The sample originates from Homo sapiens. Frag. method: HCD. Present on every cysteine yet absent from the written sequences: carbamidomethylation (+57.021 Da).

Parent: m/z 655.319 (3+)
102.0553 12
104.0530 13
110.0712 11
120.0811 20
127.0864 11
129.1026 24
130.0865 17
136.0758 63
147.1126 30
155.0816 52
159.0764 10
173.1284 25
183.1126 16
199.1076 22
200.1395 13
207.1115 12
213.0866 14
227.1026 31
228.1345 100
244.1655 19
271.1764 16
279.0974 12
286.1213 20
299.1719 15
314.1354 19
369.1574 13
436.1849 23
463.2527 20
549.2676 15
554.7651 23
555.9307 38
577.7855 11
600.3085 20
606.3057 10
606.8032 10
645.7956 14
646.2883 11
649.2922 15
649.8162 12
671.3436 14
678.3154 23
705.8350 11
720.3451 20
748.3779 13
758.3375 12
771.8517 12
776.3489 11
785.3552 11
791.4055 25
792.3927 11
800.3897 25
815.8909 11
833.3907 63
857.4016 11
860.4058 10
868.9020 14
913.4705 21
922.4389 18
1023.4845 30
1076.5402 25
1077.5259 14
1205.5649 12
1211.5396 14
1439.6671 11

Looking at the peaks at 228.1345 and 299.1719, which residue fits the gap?
A gap of 71.0374 fits alanine (A), residue mass 71.0371.

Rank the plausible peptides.
AGVAPESFEYIEAHGTGTK (confident, 99%)

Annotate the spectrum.
b3 (228.1345), y15²⁺ (833.3907), Y immonium (136.0758), int(PE) (227.1026), y1 (147.1126), y10 (1076.5402), y8 (800.3897), y1-H2O (129.1026), int(PE-CO) (199.1076), y9 (913.4705), y13²⁺ (720.3451), F immonium (120.0811), y5 (463.2527), y6 (600.3085), int(PES) (314.1354), y1-NH3 (130.0865), a4 (271.1764), b4 (299.1719), y16²⁺ (868.9020), y7 (671.3436), a3 (200.1395), E immonium (102.0553), y11 (1205.5649), y13 (1439.6671), H immonium (110.0712), y14-NH3²⁺ (776.3489), y16-NH3²⁺ (860.4058), int(GT) (159.0764)
Likely interfering peptide: PGMTMIEICEK (2+, m/z 654.80): b2 (155.0816), b3 (286.1213), y3 (436.1849), y4 (549.2676), y5 (678.3154), y7 (922.4389), y8 (1023.4845), y10 (1211.5396)